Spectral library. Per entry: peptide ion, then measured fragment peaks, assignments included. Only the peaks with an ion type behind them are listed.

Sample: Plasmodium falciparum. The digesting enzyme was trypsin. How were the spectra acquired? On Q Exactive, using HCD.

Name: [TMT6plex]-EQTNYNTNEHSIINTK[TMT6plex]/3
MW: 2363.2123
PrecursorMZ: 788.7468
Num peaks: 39
110.072 100 Imm-H
136.076 26 Imm-Y
198.087 7 int(TN-H2O)
207.088 6 int(HS-H2O)
216.098 13 int(TN)
225.099 19 int(HS)
230.170 78 tag ion
244.093 7 int(NE)
249.098 5 int(EH-H2O)
267.109 7 int(EH)
331.218 8 a1
344.214 6 y4-NH3 2+
359.213 13 b1
376.276 39 y1
477.324 25 y2
487.272 17 b2
560.325 5 a3
574.339 6 y3-NH3
588.320 16 b3
591.366 41 y3
674.365 5 a4
702.362 34 b4
704.451 32 y4
722.319 6 b10-NH3 2+
730.835 6 b10 2+
765.344 10 b11-H2O 2+
774.350 4 b11 2+
817.535 19 y5
837.429 8 a5
865.426 14 b5
904.566 20 y6
979.468 19 b6
1041.624 6 y7
1080.514 5 b7
1194.560 7 b8
1295.609 4 a9
1296.608 5 a9 13C
1306.579 5 b9-NH3
1323.602 13 b9
Match probability: 99%

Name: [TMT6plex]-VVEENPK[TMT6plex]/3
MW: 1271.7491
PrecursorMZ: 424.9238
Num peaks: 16
230.170 96 tag ion
237.168 49 y2 2+
301.244 38 a1
329.239 99 b1
359.249 2 y1-NH3
376.276 97 y1
400.312 11 a2
428.307 70 b2
473.329 100 y2
529.355 19 a3
557.350 61 b3
658.398 16 a4
668.382 5 b4-H2O
686.392 17 b4
783.409 2 b5-NH3
800.434 3 b5
Match probability: 98%

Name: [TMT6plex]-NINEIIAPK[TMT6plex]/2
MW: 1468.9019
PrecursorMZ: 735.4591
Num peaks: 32
141.102 2 int(AP-CO)
169.097 2 int(AP)
228.135 4 int(IN)
230.170 89 tag ion
244.093 7 int(NE)
316.218 11 a1
344.213 51 b1
357.177 10 int(INE)
376.276 38 y1
429.303 16 a2
457.297 13 b2
470.261 3 int(INEI)
473.329 100 y2
526.356 2 y3-H2O
543.345 3 a3
544.366 27 y3
571.341 20 b3
657.450 10 y4
672.388 22 a4
683.357 3 b4-NH3
700.383 60 b4
726.945 4 prec-NH3 2+
770.534 4 y5
785.472 13 a5
796.442 3 b5-NH3
813.467 37 b5
898.558 4 a6
899.578 2 y6
909.525 2 b6-NH3
926.552 24 b6
997.589 14 b7
1013.619 2 y7
Match probability: 99%

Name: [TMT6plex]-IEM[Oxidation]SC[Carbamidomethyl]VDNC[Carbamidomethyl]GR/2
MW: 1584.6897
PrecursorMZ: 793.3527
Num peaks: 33
112.087 6 Imm-R-NH3
133.043 12 Imm-C(cam)
158.093 14 y1-NH3
175.119 21 y1
215.114 3 y2-NH3
218.060 3 int(C[Carbamidomethyl]G)
230.077 3 int(DN)
230.170 100 tag ion
232.141 9 y2
248.070 3 int(SC[Carbamidomethyl])
275.081 7 int(NC[Carbamidomethyl])
315.259 51 a1
343.254 33 b1
375.145 9 y3-NH3
392.171 6 y3
444.302 26 a2
472.297 28 b2
489.188 14 y4-NH3
506.214 88 y4
555.334 7 b3-CH4SO
604.215 5 y5-NH3
621.241 7 y5
642.367 8 b4-CH4SO
720.310 4 y6
761.353 52 prec-CH4SO 2+
802.397 15 b5-CH4SO
880.340 11 y7
901.465 4 b6-CH4SO
967.373 13 y8
1016.492 16 b7-CH4SO
1050.410 15 y9-CH4SO
1130.536 4 b8-CH4SO
1179.452 14 y10-CH4SO
Match probability: 99%

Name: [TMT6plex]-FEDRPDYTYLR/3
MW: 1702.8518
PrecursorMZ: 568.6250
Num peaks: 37
112.087 26 Imm-R-NH3
120.081 36 Imm-F
136.076 96 Imm-Y
157.109 10 y1-H2O
158.093 29 y1-NH3
175.119 100 y1
185.092 6 int(PD-CO)
213.087 24 int(PD)
230.170 57 tag ion
237.124 9 int(YT-CO)
249.160 11 int(YL-CO)
265.119 9 int(YT)
271.177 16 y2-NH3
277.155 6 int(YL)
288.203 8 y2
349.244 13 a1
369.188 6 int(DRP)
377.239 22 b1
389.208 11 b4 2+
434.240 9 y3-NH3
451.267 11 y3
478.287 8 a2
484.216 6 int(DRPD)
495.248 51 b6 2+
506.282 25 b2
542.283 13 y8 2+
552.315 16 y4
576.781 7 b7 2+
599.796 6 y9 2+
618.298 8 b8-H2O 2+
621.308 32 b3
627.304 9 b8 2+
715.378 50 y5
760.383 17 b4-NH3
830.405 13 y6
927.458 27 y7
972.463 6 b6-NH3
Match probability: 99%